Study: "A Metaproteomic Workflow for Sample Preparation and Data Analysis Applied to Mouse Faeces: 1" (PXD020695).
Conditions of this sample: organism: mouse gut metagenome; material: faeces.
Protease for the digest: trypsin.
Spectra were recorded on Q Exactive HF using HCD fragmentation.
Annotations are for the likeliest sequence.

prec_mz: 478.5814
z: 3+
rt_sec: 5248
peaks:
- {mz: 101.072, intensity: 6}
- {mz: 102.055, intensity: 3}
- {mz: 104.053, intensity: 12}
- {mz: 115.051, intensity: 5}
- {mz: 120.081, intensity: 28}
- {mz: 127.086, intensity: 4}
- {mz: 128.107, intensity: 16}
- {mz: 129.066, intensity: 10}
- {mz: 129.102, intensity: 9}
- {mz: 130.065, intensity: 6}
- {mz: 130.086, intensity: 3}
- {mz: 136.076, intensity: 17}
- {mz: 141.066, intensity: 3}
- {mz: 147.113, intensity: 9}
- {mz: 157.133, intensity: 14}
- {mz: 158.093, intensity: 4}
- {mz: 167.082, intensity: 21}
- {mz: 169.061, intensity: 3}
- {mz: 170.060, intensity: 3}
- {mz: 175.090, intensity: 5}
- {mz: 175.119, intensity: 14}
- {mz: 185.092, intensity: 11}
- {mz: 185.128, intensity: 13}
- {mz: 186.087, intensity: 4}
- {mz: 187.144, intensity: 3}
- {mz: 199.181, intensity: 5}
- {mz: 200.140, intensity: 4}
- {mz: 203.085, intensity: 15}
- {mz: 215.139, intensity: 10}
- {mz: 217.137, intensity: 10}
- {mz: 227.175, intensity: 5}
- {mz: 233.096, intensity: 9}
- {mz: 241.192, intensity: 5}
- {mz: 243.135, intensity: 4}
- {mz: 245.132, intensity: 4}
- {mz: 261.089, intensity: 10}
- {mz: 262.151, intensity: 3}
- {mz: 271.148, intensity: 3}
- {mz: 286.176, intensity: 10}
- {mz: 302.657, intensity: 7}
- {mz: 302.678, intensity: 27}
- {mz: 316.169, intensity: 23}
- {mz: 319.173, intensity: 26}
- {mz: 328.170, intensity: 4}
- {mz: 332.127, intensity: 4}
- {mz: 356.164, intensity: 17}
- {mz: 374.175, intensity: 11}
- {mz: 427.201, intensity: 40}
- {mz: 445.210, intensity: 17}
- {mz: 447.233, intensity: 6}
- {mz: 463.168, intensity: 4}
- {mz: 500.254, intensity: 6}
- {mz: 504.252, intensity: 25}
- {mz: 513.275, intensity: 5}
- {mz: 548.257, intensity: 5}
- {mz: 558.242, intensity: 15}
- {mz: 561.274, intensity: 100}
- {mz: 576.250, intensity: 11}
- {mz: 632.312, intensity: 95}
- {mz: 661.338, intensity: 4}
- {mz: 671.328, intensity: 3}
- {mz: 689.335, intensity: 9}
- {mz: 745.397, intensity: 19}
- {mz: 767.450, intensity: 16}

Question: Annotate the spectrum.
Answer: {"175.119": "y1+", "262.151": "y2+", "319.173": "y3+", "447.233": "y4+", "504.252": "y5+", "561.274": "y6+", "632.312": "y7+", "745.397": "y8+", "261.089": "b2+", "374.175": "b3+", "445.210": "b4+", "576.250": "b5+", "689.335": "b6+", "158.093": "y1-NH3+", "356.164": "b3-H2O+", "427.201": "b4-H2O+", "558.242": "b5-H2O+", "671.328": "b6-H2O+", "102.055": "a1+", "233.096": "a2+", "548.257": "a5+", "661.338": "a6+", "115.051": "int. GG", "129.066": "int. AG", "157.133": "int. IA-CO", "175.090": "int. AM-CO", "185.128": "int. IA", "186.087": "int. GQ", "199.181": "int. LL-CO", "203.085": "int. AM", "217.137": "int. MI-CO", "227.175": "int. LL", "245.132": "int. MI", "316.169": "int. MIA", "101.072": "imm(Q)", "104.053": "imm(M)"}

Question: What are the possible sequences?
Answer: EMIAMLLAGGQGSR [very high]

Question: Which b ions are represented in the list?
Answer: b2, b3, b4, b5 and b6.

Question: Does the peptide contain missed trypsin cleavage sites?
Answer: No missed sites.

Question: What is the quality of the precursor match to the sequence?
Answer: The expected m/z is 478.5795, making the error +4.0 ppm.